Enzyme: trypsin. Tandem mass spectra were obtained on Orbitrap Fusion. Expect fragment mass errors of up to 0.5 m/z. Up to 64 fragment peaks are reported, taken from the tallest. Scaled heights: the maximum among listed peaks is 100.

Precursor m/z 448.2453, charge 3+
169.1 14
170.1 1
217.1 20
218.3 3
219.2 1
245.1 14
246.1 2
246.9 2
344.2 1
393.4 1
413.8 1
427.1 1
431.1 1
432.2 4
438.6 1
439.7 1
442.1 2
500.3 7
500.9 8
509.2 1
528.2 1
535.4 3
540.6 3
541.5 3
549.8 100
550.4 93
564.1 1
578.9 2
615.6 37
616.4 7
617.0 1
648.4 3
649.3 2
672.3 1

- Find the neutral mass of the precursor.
  1341.714 Da, obtained as 3 × (m/z − 1.00728).

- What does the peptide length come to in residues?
  It contains 11 residues.

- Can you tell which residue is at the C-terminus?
  K, lysine.

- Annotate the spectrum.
  549.8 y9++
615.6 y10++
217.1 a2
245.1 b2
500.3 y8++

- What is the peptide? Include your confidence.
  1. IMVTLLHEMQK, 99%